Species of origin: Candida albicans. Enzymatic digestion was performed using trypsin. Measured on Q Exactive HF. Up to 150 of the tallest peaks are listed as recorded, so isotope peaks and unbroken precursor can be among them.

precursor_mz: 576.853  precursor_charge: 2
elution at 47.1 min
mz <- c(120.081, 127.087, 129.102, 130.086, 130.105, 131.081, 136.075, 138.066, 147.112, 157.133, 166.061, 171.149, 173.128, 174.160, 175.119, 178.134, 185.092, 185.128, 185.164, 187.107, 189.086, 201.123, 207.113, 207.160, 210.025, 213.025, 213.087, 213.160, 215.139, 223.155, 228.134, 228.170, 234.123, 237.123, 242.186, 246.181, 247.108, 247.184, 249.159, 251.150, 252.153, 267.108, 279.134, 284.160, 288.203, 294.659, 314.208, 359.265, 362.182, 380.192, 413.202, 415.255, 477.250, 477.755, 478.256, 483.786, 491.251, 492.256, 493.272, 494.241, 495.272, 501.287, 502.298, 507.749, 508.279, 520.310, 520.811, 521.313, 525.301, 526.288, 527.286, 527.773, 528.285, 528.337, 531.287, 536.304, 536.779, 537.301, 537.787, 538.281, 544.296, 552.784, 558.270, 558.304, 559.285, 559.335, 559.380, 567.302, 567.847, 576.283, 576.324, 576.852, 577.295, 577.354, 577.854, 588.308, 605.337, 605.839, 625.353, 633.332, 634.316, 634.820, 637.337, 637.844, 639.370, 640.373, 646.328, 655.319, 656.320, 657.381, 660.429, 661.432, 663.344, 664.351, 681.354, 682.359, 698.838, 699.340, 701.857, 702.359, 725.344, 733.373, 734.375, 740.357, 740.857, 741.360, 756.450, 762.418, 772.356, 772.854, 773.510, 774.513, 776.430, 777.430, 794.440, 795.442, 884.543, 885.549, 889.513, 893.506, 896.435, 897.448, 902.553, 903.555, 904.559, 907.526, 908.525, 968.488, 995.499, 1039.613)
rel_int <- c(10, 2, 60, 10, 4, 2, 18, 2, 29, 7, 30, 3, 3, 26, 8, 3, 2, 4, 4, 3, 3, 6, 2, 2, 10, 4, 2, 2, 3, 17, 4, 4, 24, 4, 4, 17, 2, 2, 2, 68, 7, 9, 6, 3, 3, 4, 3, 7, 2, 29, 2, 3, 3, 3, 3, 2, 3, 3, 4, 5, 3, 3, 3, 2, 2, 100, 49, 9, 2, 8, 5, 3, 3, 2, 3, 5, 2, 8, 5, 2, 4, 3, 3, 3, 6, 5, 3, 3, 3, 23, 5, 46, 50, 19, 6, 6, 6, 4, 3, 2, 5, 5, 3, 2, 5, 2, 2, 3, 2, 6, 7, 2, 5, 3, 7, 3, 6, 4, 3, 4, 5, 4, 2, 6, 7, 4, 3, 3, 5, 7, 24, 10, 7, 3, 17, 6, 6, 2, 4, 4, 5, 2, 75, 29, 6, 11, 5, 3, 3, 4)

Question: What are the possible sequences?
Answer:
1. IHELTSLIVK	0.99

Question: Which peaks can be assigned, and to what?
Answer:
mz,ion
129.102,y1-H2O
130.086,y1-NH3
130.105,y1-H2O isotope
147.112,y1
173.128,int. SL-CO
185.164,int. IV-CO
189.086,int. TS
201.123,int. SL
213.160,int. IV
215.139,int. LT
223.155,a2
228.170,y2-H2O
246.181,y2
247.184,y2 isotope
251.150,b2
252.153,b2 isotope
267.108,int. HE
314.208,int. SLI
359.265,y3
362.182,b3-H2O
380.192,b3
415.255,int. LTSL
493.272,b4
520.310,y9^2
520.811,y9^2 isotope
521.313,y9^2 2nd isotope
559.380,y5
567.847,p-H2O^2
576.852,p^2
577.354,p^2 isotope
577.854,p^2 2nd isotope
660.429,y6
661.432,y6 isotope
663.344,b6-H2O
664.351,b6-H2O isotope
681.354,b6
682.359,b6 isotope
773.510,y7
774.513,y7 isotope
776.430,b7-H2O
777.430,b7-H2O isotope
794.440,b7
795.442,b7 isotope
884.543,y8-H2O
885.549,y8-H2O isotope
889.513,b8-H2O
902.553,y8
903.555,y8 isotope
904.559,y8 2nd isotope
907.526,b8
908.525,b8 isotope
1039.613,y9

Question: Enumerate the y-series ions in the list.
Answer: y1, y2, y3, y5, y6, y7, y8 and y9.

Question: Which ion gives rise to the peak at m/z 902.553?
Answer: The peak at m/z 902.553 comes from y8, that is, the last 8 residues (ELTSLIVK), charge 1+.

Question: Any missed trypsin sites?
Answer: There are none.

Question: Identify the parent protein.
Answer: Small ribosomal subunit protein uS3 (RPS3, A0A1D8PSV5), residues 67 to 76.